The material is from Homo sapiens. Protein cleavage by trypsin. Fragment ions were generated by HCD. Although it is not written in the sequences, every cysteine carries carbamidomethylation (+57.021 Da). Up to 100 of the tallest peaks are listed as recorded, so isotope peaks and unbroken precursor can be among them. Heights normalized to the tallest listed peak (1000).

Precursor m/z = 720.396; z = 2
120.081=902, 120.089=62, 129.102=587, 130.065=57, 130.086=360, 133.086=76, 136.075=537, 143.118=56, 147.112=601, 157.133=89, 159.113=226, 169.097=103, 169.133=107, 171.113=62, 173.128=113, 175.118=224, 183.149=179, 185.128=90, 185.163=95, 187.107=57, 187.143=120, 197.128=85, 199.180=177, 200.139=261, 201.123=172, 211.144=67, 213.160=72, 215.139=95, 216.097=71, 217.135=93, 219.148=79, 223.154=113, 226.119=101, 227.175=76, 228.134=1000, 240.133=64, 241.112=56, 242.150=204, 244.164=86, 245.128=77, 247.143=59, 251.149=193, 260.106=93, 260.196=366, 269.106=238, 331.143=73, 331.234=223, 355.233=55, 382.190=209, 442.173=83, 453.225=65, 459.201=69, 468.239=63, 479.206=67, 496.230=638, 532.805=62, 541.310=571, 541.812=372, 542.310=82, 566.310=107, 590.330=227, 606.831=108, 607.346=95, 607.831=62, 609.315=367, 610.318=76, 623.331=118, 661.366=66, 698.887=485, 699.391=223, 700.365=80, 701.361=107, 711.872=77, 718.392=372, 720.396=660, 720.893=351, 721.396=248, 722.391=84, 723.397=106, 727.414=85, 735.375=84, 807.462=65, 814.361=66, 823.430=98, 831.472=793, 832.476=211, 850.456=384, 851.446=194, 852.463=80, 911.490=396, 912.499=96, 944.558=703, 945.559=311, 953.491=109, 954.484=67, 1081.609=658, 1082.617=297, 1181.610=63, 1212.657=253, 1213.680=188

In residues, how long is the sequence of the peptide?
A total of 12 residues.

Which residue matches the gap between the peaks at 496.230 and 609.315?
Gap 113.085: leucine or isoleucine (L/I), residue mass 113.084.

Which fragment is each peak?
y1-H2O = 129.102, y1-NH3 = 130.086, y1 = 147.112, int. AL-CO = 157.133, int. AL = 185.128, int. LL-CO = 199.180, a2 = 200.139, int. HL-CO = 223.154, int. LL = 227.175, b2 = 228.134, int. MH-CO = 241.112, int. LQ = 242.150, int. HL = 251.149, int. QM = 260.106, y2 = 260.196, int. MH = 269.106, int. MQA = 331.143, y3 = 331.234, int. LLQ = 355.233, int. IMH = 382.190, int. QMQA = 459.201, a4 = 468.239, b4 = 496.230, y9++ = 541.310, y9++ isotope = 541.812, y9++ 2nd isotope = 542.310, y5 = 590.330, y10++ = 606.831, b5 = 609.315, b5 isotope = 610.318, y6-NH3 = 701.361, y6 = 718.392, parent++ = 720.396, parent++ isotope = 720.893, parent++ 2nd isotope = 721.396, y7 = 831.472, y7 isotope = 832.476, b7 = 850.456, y8 = 944.558, y8 isotope = 945.559, y9 = 1081.609, y9 isotope = 1082.617, y10 = 1212.657

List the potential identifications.
[Carbamyl]-AIMHLLQMQALK (99%)

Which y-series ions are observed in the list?
y1, y2, y3, y5, y6, y7, y8, y9 and y10.

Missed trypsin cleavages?
None present.

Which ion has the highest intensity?
Ion: b2. m/z: 228.134. Corresponds to the first 2 residues (AI), charge 1+.